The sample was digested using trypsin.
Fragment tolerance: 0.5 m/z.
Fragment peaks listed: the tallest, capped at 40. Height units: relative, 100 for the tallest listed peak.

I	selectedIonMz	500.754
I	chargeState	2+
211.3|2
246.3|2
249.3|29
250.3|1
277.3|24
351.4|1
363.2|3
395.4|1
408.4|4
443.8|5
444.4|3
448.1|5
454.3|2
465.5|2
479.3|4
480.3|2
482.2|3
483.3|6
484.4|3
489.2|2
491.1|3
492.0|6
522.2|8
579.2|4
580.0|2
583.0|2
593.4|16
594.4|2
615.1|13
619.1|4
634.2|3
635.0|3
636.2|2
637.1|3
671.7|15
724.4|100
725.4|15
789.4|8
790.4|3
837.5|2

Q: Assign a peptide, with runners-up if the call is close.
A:
  YLMAPMFK: very high, 99%

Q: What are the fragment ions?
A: 522.2 = y4, 593.4 = y5, 724.4 = y6, 277.3 = b2, 479.3 = b4, 249.3 = a2, 492.0 = p-H2O++, 594.4 = y5 iso1, 725.4 = y6 iso1

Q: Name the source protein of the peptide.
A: Dehydrogenase/reductase SDR family member 13 (CGI_10014220, K1QSX2), residues 259 to 266; the same sequence is also encoded elsewhere (other genes: 3).

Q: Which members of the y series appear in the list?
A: y4, y5 and y6.